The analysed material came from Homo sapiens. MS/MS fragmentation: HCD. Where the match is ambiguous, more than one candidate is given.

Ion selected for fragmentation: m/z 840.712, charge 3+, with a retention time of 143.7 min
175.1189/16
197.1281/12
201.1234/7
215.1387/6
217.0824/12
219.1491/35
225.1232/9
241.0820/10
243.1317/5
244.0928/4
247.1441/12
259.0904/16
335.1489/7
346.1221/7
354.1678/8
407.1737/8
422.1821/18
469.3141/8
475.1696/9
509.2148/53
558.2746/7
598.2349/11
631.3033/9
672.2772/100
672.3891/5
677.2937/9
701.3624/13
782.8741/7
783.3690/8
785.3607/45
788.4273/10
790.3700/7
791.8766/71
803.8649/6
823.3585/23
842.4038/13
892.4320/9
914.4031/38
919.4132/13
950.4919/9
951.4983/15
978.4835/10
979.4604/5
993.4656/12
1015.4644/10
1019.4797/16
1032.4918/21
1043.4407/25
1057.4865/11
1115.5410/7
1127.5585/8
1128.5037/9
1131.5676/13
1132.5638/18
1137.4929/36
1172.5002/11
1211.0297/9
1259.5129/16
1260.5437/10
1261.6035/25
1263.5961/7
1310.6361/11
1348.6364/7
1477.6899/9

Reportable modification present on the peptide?
Yep: carbamidomethylation on C3 and carbamidomethylation on C19.

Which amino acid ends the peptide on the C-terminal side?
R = arginine.

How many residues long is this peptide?
Residue count: 20.

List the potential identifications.
VFC(cam)EMRPVLESEEELYSSC(cam)R
Assignment confidence: high, 99%

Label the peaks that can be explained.
672.28 is y5; 509.21 is y4; 785.36 is y6; 914.40 is y7; 1137.49 is y18++; 219.15 is a2; 1261.60 is b10; 1043.44 is y8; 823.36 is b6; 1132.56 is b9; 422.18 is y3; 175.12 is y1; 259.09 is internal EE; 1259.51 is y10; 1019.48 is b8; 217.08 is internal ES; 197.13 is internal PV; 247.14 is b2; 1172.50 is y9; 1057.49 is y17++; 241.08 is internal EE-H2O; 1211.03 is y19++; 225.12 is internal LE-H2O; 1477.69 is b12; 475.17 is internal ESEE; 631.30 is b10++; 407.17 is b3; 346.12 is internal ESE; 1348.64 is b11; 335.15 is y2; 1115.54 is b9-NH3; 558.27 is b9-NH3++; 215.14 is internal LE-CO; 803.86 is b13++; 243.13 is internal LE

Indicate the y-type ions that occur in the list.
y1, y2, y3, y4, y5, y6, y7, y8, y9, y10, y17, y18 and y19.

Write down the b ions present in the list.
b2, b3, b6, b8, b9, b10, b11, b12 and b13.

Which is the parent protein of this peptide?
1-phosphatidylinositol 4,5-bisphosphate phosphodiesterase gamma-2 (PLCG2, P16885), residues 1182 to 1201.